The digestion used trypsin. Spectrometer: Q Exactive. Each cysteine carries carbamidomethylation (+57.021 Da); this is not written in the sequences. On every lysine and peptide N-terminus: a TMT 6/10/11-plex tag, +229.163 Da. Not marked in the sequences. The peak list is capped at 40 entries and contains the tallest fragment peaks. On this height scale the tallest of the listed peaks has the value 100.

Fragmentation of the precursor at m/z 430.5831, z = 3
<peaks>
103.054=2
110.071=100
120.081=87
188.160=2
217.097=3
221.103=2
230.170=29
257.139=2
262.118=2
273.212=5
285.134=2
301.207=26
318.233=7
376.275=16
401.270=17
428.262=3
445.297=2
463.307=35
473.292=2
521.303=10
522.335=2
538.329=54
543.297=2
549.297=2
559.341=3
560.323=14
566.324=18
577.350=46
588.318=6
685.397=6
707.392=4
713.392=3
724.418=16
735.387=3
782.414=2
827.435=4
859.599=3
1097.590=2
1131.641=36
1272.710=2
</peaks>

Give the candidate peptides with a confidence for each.
AQHFNSK (99%)

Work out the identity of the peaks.
376.275 -> y1 | 463.307 -> y2 | 577.350 -> y3 | 724.418 -> y4 | 301.207 -> b1 | 566.324 -> b3 | 713.392 -> b4 | 827.435 -> b5 | 445.297 -> y2-H2O | 559.341 -> y3-H2O | 560.323 -> y3-NH3 | 707.392 -> y4-NH3 | 549.297 -> b3-NH3 | 273.212 -> a1 | 401.270 -> a2 | 538.329 -> a3 | 685.397 -> a4 | 257.139 -> int(HF-CO) | 262.118 -> int(FN) | 285.134 -> int(HF) | 110.071 -> imm(H) | 120.081 -> imm(F) | 230.170 -> tag ion